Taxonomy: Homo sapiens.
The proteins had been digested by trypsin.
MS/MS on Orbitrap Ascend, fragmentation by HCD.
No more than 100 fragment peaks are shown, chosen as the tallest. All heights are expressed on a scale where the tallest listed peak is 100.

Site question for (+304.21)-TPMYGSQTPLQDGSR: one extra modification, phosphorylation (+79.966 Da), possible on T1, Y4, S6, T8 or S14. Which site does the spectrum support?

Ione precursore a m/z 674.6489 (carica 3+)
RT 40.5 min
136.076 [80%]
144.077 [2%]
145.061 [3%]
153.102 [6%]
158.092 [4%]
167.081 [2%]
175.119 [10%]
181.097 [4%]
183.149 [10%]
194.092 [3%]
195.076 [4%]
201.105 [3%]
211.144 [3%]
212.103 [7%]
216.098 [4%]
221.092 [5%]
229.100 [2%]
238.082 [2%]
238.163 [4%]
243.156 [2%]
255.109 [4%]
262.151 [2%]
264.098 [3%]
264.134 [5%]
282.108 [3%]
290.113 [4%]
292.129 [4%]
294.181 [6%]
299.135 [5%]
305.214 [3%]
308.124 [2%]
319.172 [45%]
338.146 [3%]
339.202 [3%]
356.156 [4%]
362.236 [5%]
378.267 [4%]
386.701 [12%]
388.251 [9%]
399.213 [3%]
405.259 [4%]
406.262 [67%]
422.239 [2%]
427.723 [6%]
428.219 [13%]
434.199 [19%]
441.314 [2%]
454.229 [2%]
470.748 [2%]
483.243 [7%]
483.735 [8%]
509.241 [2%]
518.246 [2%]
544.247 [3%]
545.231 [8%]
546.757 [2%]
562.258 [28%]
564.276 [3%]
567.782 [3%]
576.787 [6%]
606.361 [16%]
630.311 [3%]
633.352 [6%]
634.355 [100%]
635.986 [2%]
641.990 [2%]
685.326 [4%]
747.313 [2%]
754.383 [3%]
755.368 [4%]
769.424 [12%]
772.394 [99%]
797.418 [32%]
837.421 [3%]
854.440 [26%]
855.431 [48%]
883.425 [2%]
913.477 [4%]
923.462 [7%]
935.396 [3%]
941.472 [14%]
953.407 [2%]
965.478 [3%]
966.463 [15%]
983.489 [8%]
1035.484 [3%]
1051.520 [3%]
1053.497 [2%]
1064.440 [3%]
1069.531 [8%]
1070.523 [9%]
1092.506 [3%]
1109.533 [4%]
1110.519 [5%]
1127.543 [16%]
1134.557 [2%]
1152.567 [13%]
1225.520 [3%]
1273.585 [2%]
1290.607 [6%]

The modification is assigned to T8: (+304.21)-TPMYGSQT(+79.97)PLQDGSR. Supporting ion data: b6 at 941.472, y8 at 953.407 and b7 at 1069.531. Fit: T8, not S6. Fits T8, not Y4: b4 at 797.418, b5 at 854.440 and b6 at 941.472. y3 at 319.172, y5 at 562.258 and y7 at 772.394 will fit T8 but will not fit S14.

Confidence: 99%
Annotation: immonium Y = 136.076 | GS internal = 145.061 | y1-17 = 158.092 | y1 = 175.119 | PL-28 internal = 183.149 | PM-28 internal = 201.105 | PL internal = 211.144 | SQ internal = 216.098 | YG internal = 221.092 | PM internal = 229.100 | y2 = 262.151 | YGS-18 internal = 290.113 | tag ion = 305.214 | YGS internal = 308.124 | y3 = 319.172 | PLQ internal = 339.202 | a1 = 378.267 | y7^2+ = 386.701 | b1 = 406.262 | y8-98^2+ = 428.219 | y4 = 434.199 | PLQD internal = 454.229 | y5-18 = 544.247 | y5-17 = 545.231 | y5 = 562.258 | y11-98^2+ = 564.276 | a3 = 606.361 | b3 = 634.355 | precursor-98^3+ = 641.990 | y7-18 = 754.383 | y7-17 = 755.368 | a4 = 769.424 | y7 = 772.394 | b4 = 797.418 | b5 = 854.440 | y8-98 = 855.431 | a6 = 913.477 | b6-18 = 923.462 | y8-18 = 935.396 | b6 = 941.472 | y8 = 953.407 | y9-98 = 983.489 | b7-18 = 1051.520 | y9-17 = 1064.440 | b7 = 1069.531 | y10-98 = 1070.523 | y11-98 = 1127.543 | b8-98 = 1152.567 | y11 = 1225.520 | y12-98 = 1290.607